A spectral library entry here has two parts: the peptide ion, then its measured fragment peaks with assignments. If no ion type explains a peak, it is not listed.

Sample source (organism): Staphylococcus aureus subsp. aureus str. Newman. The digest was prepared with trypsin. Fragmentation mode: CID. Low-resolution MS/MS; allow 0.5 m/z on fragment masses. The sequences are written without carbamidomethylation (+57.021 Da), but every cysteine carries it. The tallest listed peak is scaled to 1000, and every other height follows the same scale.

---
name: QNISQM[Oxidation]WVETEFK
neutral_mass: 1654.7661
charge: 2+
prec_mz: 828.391
mass_to_charge: [1414.7,1413.7,1345.6,1301.7,1300.6,1132.5,1086.6,1085.6,985.5,939.4,938.5,888.4,887.4,819.6,753.4,752.3,702.3,701.3,654.4,653.3,635.3,553.3,525.3,524.3,426.2,356.3,339.2,294.1]
i: [40,53,21,106,179,24,66,118,24,69,116,19,54,1000,35,105,32,146,43,185,34,25,26,100,21,24,20,41]
label: ["y(11) isotope","y(11)","b(11)-NH3","y(10) isotope","y(10)","b(9)","y(8) isotope","y(8)","b(8)-H2O","y(7) isotope","y(7)","b(7)-NH3 isotope","b(7)-NH3","precursor-H2O 2+","y(6) isotope","y(6)","b(6)-NH3 isotope","b(6)-NH3","y(5) isotope","y(5)","y(5)-H2O","b(5)-H2O","y(4) isotope","y(4)","b(4)-NH3","b(3)","b(3)-NH3","y(2)"]
Conf.: 0.99

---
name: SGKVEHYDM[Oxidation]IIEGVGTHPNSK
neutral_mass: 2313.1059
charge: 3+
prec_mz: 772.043
mass_to_charge: [1138.6,1026.4,1025.6,1021.7,935.7,916.4,907.7,897.5,896.5,867.0,840.5,839.3,757.6,741.5,740.3,738.6,722.4,710.0,683.3,645.5,588.9,582.4,445.3]
i: [189,207,786,300,626,145,281,226,737,124,132,300,120,223,1000,380,109,425,264,604,726,169,335]
label: ["y(11)","y(10) isotope","y(10)","y(18) 2+","b(17) 2+","b(8)","y(16) 2+","y(9) isotope","y(9)","b(16) 2+","y(8) isotope","y(8)","y(14) 2+","y(7) isotope","y(7)","b(13) 2+","y(7)-H2O","b(12) 2+","y(6)","b(11) 2+","b(10) 2+","y(5)","y(4)"]
Conf.: 0.99